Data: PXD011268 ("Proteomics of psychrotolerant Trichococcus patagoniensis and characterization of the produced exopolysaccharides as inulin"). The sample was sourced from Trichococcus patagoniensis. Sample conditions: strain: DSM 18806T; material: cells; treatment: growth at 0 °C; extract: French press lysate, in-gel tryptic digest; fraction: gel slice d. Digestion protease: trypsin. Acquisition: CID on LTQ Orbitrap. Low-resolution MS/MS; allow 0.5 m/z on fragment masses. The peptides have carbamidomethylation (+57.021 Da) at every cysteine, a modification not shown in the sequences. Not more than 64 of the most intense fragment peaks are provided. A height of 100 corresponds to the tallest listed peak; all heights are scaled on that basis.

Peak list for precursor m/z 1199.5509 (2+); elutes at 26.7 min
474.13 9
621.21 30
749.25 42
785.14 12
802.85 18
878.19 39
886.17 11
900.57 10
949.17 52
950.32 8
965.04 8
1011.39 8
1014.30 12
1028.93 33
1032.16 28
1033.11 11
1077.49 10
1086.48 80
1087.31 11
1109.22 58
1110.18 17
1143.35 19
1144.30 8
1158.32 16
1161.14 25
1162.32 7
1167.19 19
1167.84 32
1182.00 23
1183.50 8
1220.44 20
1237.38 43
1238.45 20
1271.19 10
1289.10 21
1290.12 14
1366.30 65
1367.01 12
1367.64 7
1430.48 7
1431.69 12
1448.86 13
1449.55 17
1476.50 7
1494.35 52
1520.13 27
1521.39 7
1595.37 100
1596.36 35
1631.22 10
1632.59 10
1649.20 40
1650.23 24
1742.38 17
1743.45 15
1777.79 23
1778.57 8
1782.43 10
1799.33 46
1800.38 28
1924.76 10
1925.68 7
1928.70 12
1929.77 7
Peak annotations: 474.13 is y4+, 621.21 is y5+, 749.25 is y6+, 878.19 is y7+, 949.17 is y8+, 1109.22 is y9+, 1237.38 is y10+, 1366.30 is y11+, 1494.35 is y12+, 1595.37 is y13+, 1742.38 is y14+, 1799.33 is y15+, 900.57 is y15++, 1928.70 is y16+, 965.04 is y16++, 1028.93 is y17++, 1086.48 is y18++, 1032.16 is b9+, 1161.14 is b10+, 1289.10 is b11+, 1449.55 is b12+, 1924.76 is b16+, 1476.50 is y12-H2O+, 1782.43 is y15-NH3+, 785.14 is b7-H2O+, 886.17 is b8-H2O+, 1014.30 is b9-H2O+, 1143.35 is b10-H2O+, 1271.19 is b11-H2O+, 950.32 is y8+ 13C, 1033.11 is b9+ 13C, 1110.18 is y9+ 13C, 1162.32 is b10+ 13C, 1238.45 is y10+ 13C, 1290.12 is b11+ 13C, 1596.36 is y13+ 13C, 1743.45 is y14+ 13C, 1800.38 is y15+ 13C, 1925.68 is b16+ 13C, 1929.77 is y16+ 13C
Putative peptide: LIDQEGFTQEQCAEQM(+15.99)DIAR
Estimated probability: 0.99
Modifications: oxidation on M16; Chemical formula: C98H156N28O38S2; Share of listed intensity explained: 74%; Bonds covered: 15 of 19; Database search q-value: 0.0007; Measured neutral mass: 2397.087 Da